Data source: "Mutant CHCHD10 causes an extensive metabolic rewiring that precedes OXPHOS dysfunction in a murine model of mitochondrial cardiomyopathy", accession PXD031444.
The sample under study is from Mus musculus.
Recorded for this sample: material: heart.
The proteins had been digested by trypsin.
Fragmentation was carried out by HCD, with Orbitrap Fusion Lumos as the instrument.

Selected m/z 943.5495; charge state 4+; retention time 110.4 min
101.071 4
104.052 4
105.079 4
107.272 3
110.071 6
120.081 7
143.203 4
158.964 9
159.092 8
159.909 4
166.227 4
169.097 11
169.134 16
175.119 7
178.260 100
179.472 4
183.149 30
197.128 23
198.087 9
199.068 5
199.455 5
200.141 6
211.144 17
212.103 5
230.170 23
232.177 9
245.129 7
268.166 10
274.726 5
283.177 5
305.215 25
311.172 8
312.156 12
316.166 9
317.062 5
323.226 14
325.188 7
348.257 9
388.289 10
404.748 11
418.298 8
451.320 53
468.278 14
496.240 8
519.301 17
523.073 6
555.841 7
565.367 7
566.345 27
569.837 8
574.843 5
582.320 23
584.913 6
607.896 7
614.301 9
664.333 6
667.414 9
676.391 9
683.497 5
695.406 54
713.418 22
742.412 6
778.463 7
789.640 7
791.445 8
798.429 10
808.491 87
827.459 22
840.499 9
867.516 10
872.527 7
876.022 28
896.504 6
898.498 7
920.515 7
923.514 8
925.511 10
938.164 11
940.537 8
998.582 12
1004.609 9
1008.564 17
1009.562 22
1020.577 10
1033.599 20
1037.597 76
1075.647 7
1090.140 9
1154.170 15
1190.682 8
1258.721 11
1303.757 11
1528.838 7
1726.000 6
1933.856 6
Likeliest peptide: [+304.2071]-YNILPVADGK[+304.2071]APFALQVNTLPLNFDK[+304.2071]
Estimated probability: 99%
Chemical formula: C158[13C]21H283N35[15N]6O46
Mass error: +2.6 ppm
Intensity explained: 56%
Bond coverage: 18 of 25
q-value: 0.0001
Source protein: Pregnancy zone protein (Pzp, Q61838)
Organism: Mus musculus
Labelled peaks:
  451.320 y1
  566.345 y2
  713.418 y3
  827.459 y4
  940.537 y5
  1037.597 y6
  519.301 y6 2+
  468.278 b1
  582.320 b2
  695.406 b3
  808.491 b4
  1004.609 b6
  1075.647 b7
  1190.682 b8
  840.499 b10 2+
  876.022 b11 2+
  1033.599 b14 2+
  1090.140 b15 2+
  1154.170 b16 2+
  923.514 y5-NH3
  1020.577 y6-NH3
  867.516 b11-NH3 2+
  667.414 a3
  169.097 int AP
  169.134 int PV-CO
  183.149 int LP-CO
  197.128 int PV
  211.144 int LP
  245.129 int PF
  268.166 int PVA
  316.166 int APF
  325.188 int PLN
  676.391 int ADGK[+304.2071]
  101.071 Imm-Q
  120.081 Imm-F
  305.215 cleaved tag